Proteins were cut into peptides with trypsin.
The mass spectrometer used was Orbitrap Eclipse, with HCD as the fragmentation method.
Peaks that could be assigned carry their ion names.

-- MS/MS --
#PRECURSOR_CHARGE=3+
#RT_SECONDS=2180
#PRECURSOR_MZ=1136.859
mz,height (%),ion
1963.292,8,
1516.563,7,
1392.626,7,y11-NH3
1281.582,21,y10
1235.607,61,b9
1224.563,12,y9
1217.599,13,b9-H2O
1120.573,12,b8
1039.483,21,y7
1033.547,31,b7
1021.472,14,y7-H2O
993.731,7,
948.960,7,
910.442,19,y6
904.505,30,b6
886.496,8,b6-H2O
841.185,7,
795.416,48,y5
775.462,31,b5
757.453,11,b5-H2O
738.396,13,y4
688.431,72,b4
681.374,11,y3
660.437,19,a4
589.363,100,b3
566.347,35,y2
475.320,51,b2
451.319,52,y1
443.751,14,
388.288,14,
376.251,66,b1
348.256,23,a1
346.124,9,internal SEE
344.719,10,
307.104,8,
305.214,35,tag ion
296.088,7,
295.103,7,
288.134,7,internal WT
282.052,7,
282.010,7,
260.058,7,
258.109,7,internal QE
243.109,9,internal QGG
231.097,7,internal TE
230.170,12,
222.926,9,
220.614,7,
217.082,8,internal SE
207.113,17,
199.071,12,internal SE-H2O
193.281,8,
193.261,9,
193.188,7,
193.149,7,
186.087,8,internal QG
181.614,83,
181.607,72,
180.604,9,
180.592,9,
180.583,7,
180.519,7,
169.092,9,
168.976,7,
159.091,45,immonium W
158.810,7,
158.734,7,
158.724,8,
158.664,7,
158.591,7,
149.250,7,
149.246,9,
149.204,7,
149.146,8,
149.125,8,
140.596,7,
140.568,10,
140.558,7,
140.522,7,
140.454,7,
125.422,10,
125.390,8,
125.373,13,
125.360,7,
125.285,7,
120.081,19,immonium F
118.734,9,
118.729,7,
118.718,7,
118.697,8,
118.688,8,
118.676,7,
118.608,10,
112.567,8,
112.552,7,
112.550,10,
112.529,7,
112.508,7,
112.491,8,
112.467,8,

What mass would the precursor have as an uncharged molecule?
Neutral mass: 3407.555 Da; formula: (m/z − 1.00728) × 3.

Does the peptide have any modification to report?
Affirmative: a TMTpro tag on the N-terminus and a TMTpro tag on K26.

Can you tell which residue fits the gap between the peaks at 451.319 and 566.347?
A gap of 115.028 fits aspartate (D), residue mass 115.027.

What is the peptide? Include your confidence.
{"[+304.2071]-AVNVSEESDWTENSFQGGQEDGGDDK[+304.2071]": "99%"}